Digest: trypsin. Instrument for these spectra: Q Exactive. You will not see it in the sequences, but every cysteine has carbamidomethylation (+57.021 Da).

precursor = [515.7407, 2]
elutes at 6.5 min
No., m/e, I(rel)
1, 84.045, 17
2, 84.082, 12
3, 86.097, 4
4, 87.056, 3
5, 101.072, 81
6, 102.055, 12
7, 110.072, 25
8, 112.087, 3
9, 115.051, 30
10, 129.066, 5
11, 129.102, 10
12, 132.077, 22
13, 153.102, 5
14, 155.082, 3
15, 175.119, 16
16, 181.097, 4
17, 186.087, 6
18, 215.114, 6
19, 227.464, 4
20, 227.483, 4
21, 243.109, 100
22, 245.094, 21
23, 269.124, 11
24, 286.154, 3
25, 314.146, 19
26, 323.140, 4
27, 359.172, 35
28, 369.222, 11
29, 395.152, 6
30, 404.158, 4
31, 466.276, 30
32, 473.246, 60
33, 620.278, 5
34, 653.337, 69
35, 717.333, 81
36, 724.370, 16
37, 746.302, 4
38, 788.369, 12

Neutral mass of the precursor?
1029.467 Da, calculated as (m/z − 1.00728) × 2.

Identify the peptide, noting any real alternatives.
* GGQAPM(+15.99)PSNR	99%

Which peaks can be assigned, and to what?
84.045 is imm Q-NH3, 87.056 is a_2, 101.072 is imm Q, 112.087 is imm R-NH3, 115.051 is b_2, 175.119 is y_1, 186.087 is internal GQ, 215.114 is a_3, 243.109 is b_3, 245.094 is internal PM(+15.99), 286.154 is a_4, 314.146 is b_4, 359.172 is y_6++, 473.246 is y_4, 620.278 is y_5, 653.337 is y_6-CH4SO, 717.333 is y_6, 724.370 is y_7-CH4SO, 788.369 is y_7

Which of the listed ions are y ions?
y1, y4, y5, y6 and y7.

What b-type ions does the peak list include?
b2, b3 and b4.

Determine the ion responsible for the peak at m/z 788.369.
The peak at m/z 788.369 is y_7: the last 7 residues (APMPSNR), charge 1+.

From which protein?
Small ribosomal subunit protein uS3 (rpsC, Q1D769), residues 211 to 220.